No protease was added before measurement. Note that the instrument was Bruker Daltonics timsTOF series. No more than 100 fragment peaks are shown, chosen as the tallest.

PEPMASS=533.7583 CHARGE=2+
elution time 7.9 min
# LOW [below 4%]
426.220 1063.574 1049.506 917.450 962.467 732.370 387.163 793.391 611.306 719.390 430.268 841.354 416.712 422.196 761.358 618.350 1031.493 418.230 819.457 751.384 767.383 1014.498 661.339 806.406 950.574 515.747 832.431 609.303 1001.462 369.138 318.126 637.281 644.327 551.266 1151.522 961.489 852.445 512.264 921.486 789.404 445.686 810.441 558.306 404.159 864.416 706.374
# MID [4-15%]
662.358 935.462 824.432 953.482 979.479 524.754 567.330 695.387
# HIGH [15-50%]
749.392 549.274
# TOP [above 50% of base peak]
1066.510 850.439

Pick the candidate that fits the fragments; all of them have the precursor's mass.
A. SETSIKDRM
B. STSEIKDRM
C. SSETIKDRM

Answer: A

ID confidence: high, 99%
Peak annotations:
- 549.27: y4+
- 662.36: y5+
- 749.39: y6+
- 850.44: y7+
- 979.48: y8+
- 318.13: b3+
- 761.36: b7+
- 917.45: b8+
- 404.16: y3-NH3+
- 732.37: y6-NH3+
- 832.43: y7-H2O+
- 416.71: y7-H2O++
- 524.75: precursor-H2O++
- 1066.51: precursor+
- 430.27: internal-TSIK